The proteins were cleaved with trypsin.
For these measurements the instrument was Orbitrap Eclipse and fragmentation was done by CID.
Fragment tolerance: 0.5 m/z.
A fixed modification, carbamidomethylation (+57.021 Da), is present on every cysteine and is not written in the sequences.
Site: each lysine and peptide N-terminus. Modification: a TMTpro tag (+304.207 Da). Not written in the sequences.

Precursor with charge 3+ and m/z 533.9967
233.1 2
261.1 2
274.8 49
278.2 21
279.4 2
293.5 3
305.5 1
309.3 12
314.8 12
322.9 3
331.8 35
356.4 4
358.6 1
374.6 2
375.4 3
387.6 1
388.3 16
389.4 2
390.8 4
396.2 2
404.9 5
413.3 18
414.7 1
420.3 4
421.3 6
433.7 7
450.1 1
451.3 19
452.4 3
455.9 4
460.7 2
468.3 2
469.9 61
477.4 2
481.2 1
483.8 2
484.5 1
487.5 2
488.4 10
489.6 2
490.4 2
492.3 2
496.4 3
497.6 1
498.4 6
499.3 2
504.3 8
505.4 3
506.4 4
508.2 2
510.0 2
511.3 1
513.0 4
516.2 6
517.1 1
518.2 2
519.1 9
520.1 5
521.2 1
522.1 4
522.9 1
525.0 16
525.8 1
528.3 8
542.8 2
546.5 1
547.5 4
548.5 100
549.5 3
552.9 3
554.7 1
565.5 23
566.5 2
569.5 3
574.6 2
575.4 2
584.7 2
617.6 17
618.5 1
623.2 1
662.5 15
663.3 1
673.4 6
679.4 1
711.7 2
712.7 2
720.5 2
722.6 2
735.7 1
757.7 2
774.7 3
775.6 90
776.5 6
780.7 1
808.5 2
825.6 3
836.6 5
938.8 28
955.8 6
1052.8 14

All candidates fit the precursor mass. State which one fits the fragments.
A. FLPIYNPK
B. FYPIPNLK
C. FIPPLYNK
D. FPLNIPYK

Candidate A. b and y ion matches: 14 for A, 7 for B, 9 for C and 11 for D.

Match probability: 99%
Marked peaks: 274.8 is y2²⁺, 331.8 is y3²⁺ or b3²⁺, 388.3 is b4²⁺, 413.3 is y4²⁺, 451.3 is y1, 469.9 is y5²⁺ or b5²⁺, 528.3 is precursor-H2O³⁺, 547.5 is b2-H2O, 548.5 is y2, 549.5 is y2 13C, 565.5 is b2, 566.5 is b2 13C, 662.5 is y3 or b3, 775.6 is b4, 776.5 is b4 13C, 825.6 is y4, 938.8 is y5 or b5, 1052.8 is b6